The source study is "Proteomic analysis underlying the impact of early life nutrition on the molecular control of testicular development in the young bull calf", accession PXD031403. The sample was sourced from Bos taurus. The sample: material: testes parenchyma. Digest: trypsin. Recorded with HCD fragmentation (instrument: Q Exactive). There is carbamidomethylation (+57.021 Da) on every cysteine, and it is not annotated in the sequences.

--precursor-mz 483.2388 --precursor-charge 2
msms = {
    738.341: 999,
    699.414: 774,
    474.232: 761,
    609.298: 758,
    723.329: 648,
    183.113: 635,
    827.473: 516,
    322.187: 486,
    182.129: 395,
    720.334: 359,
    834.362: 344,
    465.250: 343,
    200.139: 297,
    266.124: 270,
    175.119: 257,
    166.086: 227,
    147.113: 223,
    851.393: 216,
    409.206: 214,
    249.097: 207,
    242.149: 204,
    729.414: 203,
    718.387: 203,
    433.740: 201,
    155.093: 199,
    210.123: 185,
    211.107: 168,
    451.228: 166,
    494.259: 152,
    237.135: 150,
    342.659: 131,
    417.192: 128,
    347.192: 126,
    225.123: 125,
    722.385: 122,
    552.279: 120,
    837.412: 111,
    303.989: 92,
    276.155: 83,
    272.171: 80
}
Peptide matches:
1) QVEGTEFR (99%)
Chemical formula: C41H64N12O15
Precursor mass error: +1.7 ppm
Matched intensity: 39%
Backbone bonds with an ion: 7 of 7
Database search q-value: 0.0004
Protein's organism: Bos taurus
Neutral mass: 964.463 Da
Fragment matches: 175.119 -> y1; 200.139 -> a2; 210.123 -> b2-H2O; 211.107 -> b2-NH3; 322.187 -> y2; 451.228 -> y3; 474.232 -> prec-H2O++; 552.279 -> y4; 609.298 -> y5; 720.334 -> y6-H2O; 738.341 -> y6; 837.412 -> y7